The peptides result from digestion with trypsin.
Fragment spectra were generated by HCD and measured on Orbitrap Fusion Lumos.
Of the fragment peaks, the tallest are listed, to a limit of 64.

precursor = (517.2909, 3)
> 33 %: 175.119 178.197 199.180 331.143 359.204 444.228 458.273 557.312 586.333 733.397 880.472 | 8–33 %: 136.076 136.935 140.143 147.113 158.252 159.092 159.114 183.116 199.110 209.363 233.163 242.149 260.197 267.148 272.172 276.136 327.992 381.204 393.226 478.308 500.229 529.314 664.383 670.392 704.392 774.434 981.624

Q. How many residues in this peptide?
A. It contains 14 residues.

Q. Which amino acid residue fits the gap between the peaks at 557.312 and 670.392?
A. The difference is 113.080, which corresponds to leucine or isoleucine (L/I), residue mass 113.084.

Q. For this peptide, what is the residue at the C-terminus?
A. R, that is, arginine.

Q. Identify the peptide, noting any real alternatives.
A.
  IIGAMAIFFQVSPR (prob. 99%)

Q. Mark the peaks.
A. 175.119 (y(1)) | 199.180 (a(2)) | 242.149 (internal IGA) | 272.172 (y(2)) | 276.136 (internal FQ) | 331.143 (internal GAMA) | 359.204 (y(3)) | 458.273 (y(4)) | 529.314 (a(6)) | 557.312 (b(6)) | 586.333 (y(5)) | 670.392 (b(7)) | 733.397 (y(6)) | 880.472 (y(7))

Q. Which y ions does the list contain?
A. y1, y2, y3, y4, y5, y6 and y7.

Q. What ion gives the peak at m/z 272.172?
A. The peak at m/z 272.172 comes from y(2), that is, the last 2 residues (PR), charge 1+.